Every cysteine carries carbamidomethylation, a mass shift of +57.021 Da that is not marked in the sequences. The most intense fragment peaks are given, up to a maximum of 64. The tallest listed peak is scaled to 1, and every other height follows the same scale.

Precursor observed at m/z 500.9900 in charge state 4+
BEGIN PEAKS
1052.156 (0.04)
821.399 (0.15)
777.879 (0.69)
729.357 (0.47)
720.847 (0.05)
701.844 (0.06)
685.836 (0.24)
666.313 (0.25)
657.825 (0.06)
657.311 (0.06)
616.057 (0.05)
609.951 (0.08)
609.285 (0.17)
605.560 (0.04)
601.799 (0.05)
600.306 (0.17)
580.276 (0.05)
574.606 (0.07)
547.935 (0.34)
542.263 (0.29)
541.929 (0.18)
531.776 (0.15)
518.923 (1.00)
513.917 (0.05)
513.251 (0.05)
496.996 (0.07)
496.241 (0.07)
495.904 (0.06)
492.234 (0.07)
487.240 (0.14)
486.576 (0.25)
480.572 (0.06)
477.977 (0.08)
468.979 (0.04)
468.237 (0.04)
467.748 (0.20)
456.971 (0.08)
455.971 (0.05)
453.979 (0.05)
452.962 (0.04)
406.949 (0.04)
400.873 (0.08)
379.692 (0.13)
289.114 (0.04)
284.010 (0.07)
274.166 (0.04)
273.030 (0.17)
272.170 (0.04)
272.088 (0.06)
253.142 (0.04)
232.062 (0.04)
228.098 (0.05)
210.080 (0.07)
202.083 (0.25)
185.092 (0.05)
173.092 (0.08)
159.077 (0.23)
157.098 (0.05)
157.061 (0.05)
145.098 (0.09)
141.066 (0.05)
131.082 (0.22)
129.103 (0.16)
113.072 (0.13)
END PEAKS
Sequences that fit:
1. GTSNSPSGNHQSSFANRPR	very high
Formula: C80H125N31O30 | Share of listed intensity explained: 56% | Measured neutral mass: 1999.931 Da | Order taken from the database: G1-T2, S3-N4, G8-N9, S12-R17, P18-R19
Ion assignments: 131.08 [a2]; 141.07 [b2-H2O]; 157.10 [int(SP-CO)]; 159.08 [b2]; 185.09 [int(SP)]; 202.08 [int(SN)]; 228.10 [b3-H2O]; 272.17 [y2]; 289.11 [int(SNS)]; 467.75 [y8^2]; 486.58 [y13^3]; 518.92 [y14^3]; 531.78 [y9^2]; 547.94 [y15^3]; 600.31 [y10^2]; 685.84 [y12^2]; 720.85 [y13-NH3^2]; 729.36 [y13^2]; 777.88 [y14^2]; 821.40 [y15^2]

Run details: The sample was sourced from Homo sapiens. Peptides were fragmented with HCD.